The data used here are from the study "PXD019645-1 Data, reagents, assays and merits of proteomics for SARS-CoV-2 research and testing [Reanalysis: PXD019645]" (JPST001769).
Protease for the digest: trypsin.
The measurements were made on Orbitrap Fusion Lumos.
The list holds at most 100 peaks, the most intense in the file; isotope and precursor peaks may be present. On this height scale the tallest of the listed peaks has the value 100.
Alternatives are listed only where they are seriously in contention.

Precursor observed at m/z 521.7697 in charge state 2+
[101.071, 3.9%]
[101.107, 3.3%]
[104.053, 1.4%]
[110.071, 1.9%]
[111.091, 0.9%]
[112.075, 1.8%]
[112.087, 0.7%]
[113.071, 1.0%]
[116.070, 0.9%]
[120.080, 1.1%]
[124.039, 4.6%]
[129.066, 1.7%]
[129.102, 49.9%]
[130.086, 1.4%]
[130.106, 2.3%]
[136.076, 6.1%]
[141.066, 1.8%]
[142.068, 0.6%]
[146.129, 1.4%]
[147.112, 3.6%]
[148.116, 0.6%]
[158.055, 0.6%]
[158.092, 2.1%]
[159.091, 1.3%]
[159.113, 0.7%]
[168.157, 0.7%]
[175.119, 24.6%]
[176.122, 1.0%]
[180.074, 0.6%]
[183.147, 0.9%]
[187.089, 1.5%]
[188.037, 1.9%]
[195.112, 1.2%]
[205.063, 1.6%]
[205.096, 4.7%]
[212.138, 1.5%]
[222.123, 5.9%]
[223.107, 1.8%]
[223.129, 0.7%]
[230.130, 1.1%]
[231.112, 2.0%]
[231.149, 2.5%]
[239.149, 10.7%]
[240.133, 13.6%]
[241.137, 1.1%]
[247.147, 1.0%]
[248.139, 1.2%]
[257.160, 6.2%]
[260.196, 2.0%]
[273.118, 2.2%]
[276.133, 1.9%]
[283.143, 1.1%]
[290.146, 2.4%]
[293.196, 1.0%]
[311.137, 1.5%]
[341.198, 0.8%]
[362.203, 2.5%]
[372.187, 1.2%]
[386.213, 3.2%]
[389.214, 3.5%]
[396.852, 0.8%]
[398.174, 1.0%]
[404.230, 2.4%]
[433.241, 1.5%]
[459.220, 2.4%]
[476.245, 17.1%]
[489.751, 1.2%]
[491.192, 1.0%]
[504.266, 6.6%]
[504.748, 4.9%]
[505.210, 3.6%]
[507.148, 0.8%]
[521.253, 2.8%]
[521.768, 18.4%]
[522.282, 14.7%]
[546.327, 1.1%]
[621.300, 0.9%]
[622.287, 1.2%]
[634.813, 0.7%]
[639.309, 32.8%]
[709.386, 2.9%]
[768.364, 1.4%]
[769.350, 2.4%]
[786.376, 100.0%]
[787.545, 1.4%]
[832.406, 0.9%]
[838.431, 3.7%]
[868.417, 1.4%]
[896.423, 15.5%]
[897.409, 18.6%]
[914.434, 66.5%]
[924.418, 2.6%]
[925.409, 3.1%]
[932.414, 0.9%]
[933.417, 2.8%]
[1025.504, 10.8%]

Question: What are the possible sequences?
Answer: KQFYSVDR
Assignment confidence: 99%

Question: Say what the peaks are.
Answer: imm(Q) at 101.071 | a1 at 101.107 | imm(R-NH3) at 112.087 | imm(F) at 120.080 | imm(Y) at 136.076 | y1-NH3 at 158.092 | y1 at 175.119 | y1 isotope at 176.122 | b2-H2O at 239.149 | b2-NH3 at 240.133 | b2-NH3 isotope at 241.137 | internal QF-CO at 248.139 | b2 at 257.160 | y2-NH3 at 273.118 | internal QF at 276.133 | internal FY-CO at 283.143 | y2 at 290.146 | internal FY at 311.137 | y3-NH3 at 372.187 | y3 at 389.214 | b3 at 404.230 | y4-NH3 at 459.220 | y4 at 476.245 | prec++ at 521.768 | y5-H2O at 621.300 | y5-NH3 at 622.287 | y5 at 639.309 | y6-H2O at 768.364 | y6-NH3 at 769.350 | y6 at 786.376 | b7 at 868.417 | y7-H2O at 896.423 | y7-NH3 at 897.409 | y7 at 914.434

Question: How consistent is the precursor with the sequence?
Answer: The m/z calculates to 521.7694, so the error is +0.5 ppm.

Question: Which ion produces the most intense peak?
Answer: The signal at m/z 786.376 is annotated y6: the last 6 residues (FYSVDR), charge 1+.

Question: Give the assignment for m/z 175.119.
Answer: m/z 175.119 represents y1, namely the last residue (R), charge 1+.